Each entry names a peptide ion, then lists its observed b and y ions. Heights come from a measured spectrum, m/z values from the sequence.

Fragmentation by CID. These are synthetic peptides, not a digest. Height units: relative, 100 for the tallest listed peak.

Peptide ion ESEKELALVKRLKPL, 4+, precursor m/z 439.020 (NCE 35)
132.1019	1	y(1)+
217.0819	1	b(2)+
229.1547	6	y(2)+
285.2043	1	y(7)+++
313.7210	1	y(5)++
322.8989	14	y(8)+++
346.5780	26	y(9)+++
357.2496	1	y(3)+
358.6767	1	b(6)++
376.5484	1	b(10)+++
377.7685	6	y(6)++
384.2727	27	y(10)+++
394.1953	1	b(7)++
427.2869	31	y(11)+++
427.3027	31	y(7)++
428.5821	2	b(11)+++
450.7373	1	b(8)++
469.9852	19	y(12)+++
470.3337	19	y(4)+
474.2195	1	b(4)+
483.8448	68	y(8)++
500.2715	1	b(9)++
508.9751	1	b(13)+++
512.9994	4	y(13)+++
519.3633	100	y(9)++
541.3260	36	b(14)+++
564.3190	1	b(10)++
575.9053	14	y(10)++
603.2620	1	b(5)+
626.4348	1	y(5)+
640.4266	1	y(11)++
642.3695	1	b(11)++
716.3461	1	b(6)+
754.5298	1	y(6)+
762.9590	1	b(13)++
787.3832	1	b(7)+
811.4854	1	b(14)++
812.5114	1	y(14)++
853.5982	1	y(7)+

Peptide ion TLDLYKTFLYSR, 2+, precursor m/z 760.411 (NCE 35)
215.1390	2	b(2)+
262.1510	5	y(2)+
330.1660	33	b(3)+
367.7078	1	b(6)++
393.7109	1	y(6)++
418.2316	1	b(7)++
425.2143	18	y(3)+
443.2500	10	b(4)+
457.7584	5	y(7)++
538.2984	17	y(4)+
539.2900	11	y(8)++
548.3079	1	b(9)++
595.8320	29	y(9)++
606.3134	12	b(5)+
653.3455	54	y(10)++
673.3555	3	b(11)++
685.3668	45	y(5)+
709.8876	9	y(11)++
734.4083	11	b(6)+
786.4145	100	y(6)+
835.4560	11	b(7)+
914.5094	82	y(7)+
982.5244	5	b(8)+
1077.5728	70	y(8)+
1095.6085	5	b(9)+
1190.6569	10	y(9)+
1258.6718	6	b(10)+
1305.6837	19	y(10)+
1345.7039	2	b(11)+
1418.7678	1	y(11)+

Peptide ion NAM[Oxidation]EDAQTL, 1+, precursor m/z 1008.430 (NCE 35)
333.1227	4	b(3)+
361.2082	1	y(3)+
432.2453	1	y(4)+
462.1653	8	b(4)+
547.2722	1	y(5)+
577.1923	21	b(5)+
648.2294	50	b(6)+
676.3148	6	y(6)+
776.2880	90	b(7)+
823.3502	14	y(7)+
877.3356	100	b(8)+
894.3873	4	y(8)+

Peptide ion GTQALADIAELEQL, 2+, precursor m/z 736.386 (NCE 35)
260.1605	20	y(2)+
287.1350	2	b(3)+
358.1721	10	b(4)+
389.2031	26	y(3)+
471.2562	35	b(5)+
502.2871	41	y(4)+
542.2933	57	b(6)+
631.3297	65	y(5)+
657.3203	31	b(7)+
702.3668	100	y(6)+
770.4043	95	b(8)+
815.4509	31	y(7)+
841.4414	69	b(9)+
930.4778	85	y(8)+
970.4840	75	b(10)+
1001.5150	65	y(9)+
1083.5681	80	b(11)+
1114.5990	15	y(10)+
1185.6361	8	y(11)+
1212.6107	73	b(12)+
1313.6947	1	y(12)+
1340.6692	6	b(13)+

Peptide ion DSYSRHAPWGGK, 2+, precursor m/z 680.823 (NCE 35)
203.0663	1	b(2)+
204.1343	1	y(2)+
261.1557	11	y(3)+
308.1661	1	y(6)++
366.1296	1	b(3)+
373.6645	1	b(6)++
376.6956	1	y(7)++
409.1830	2	b(7)++
447.2350	7	y(4)+
453.1616	1	b(4)+
454.7461	2	y(8)++
457.7094	3	b(8)++
498.2621	6	y(9)++
544.2878	79	y(5)+
550.7490	9	b(9)++
579.7938	25	y(10)++
607.7705	26	b(11)++
609.2627	14	b(5)+
615.3250	22	y(6)+
623.3098	73	y(11)++
746.3217	17	b(6)+
752.3839	10	y(7)+
817.3588	100	b(7)+
908.4849	3	y(8)+
914.4115	4	b(8)+
995.5170	4	y(9)+
1100.4908	12	b(9)+
1157.5123	7	b(10)+
1158.5803	4	y(10)+
1214.5337	4	b(11)+
1245.6123	1	y(11)+

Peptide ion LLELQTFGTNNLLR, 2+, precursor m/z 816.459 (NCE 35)
288.2030	7	y(2)+
356.2180	14	b(3)+
394.2247	1	y(7)++
401.2871	5	y(3)+
469.3021	10	b(4)+
515.3300	11	y(4)+
518.2827	1	y(9)++
582.3120	2	y(10)++
597.3607	15	b(5)+
629.3729	23	y(5)+
638.8541	6	y(11)++
698.4083	18	b(6)+
703.3754	9	y(12)++
730.4206	29	y(6)+
759.9174	4	y(13)++
787.4421	100	y(7)+
845.4767	21	b(7)+
902.4982	11	b(8)+
934.5105	58	y(8)+
1003.5459	8	b(9)+
1035.5582	76	y(9)+
1117.5887	5	b(10)+
1163.6167	36	y(10)+
1231.6317	4	b(11)+
1276.7008	17	y(11)+
1344.7158	8	b(12)+
1405.7434	6	y(12)+
1457.7998	10	b(13)+
1518.8275	1	y(13)+

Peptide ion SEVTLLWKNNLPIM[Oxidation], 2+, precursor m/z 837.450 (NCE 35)
279.1373	1	y(2)+
316.1503	1	b(3)+
376.1901	62	y(3)+
417.1980	1	b(4)+
423.2311	1	y(7)++
479.2738	1	b(8)++
489.2741	6	y(4)+
516.2708	1	y(8)++
530.2820	4	b(5)+
536.2953	1	b(9)++
593.3168	1	b(10)++
603.3171	2	y(5)+
629.3549	1	y(10)++
643.3661	8	b(6)+
649.8588	4	b(11)++
698.3852	4	b(12)++
717.3600	8	y(6)+
729.4129	5	y(12)++
754.9272	9	b(13)++
845.4550	7	y(7)+
957.5404	5	b(8)+
1031.5343	29	y(8)+
1071.5834	2	b(9)+
1144.6183	10	y(9)+
1185.6262	6	b(10)+
1257.7024	3	y(10)+
1298.7103	100	b(11)+
1358.7501	2	y(11)+
1395.7631	1	b(12)+
1457.8185	1	y(12)+
1508.8472	2	b(13)+

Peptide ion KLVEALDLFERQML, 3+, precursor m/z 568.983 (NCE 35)
171.1310	1	b(3)++
242.1863	1	b(2)+
263.1424	4	y(2)+
274.1547	1	y(4)++
327.7129	1	b(6)++
341.2547	1	b(3)+
385.2263	1	b(7)++
391.2010	2	y(3)+
412.2102	5	y(6)++
441.7684	5	b(8)++
468.7522	4	y(7)++
470.2973	3	b(4)+
515.3026	8	b(9)++
541.3344	12	b(5)+
547.3021	9	y(4)+
582.8077	1	y(9)++
618.3263	1	y(10)++
654.4185	2	b(6)+
657.8745	9	b(11)++
676.3447	12	y(5)+
682.8476	1	y(11)++
721.9037	62	b(12)++
732.3818	1	y(12)++
769.4454	7	b(7)+
787.4240	100	b(13)++
823.4131	6	y(6)+
882.5295	8	b(8)+
936.4971	1	y(7)+
1029.5979	1	b(9)+
1051.5240	1	y(8)+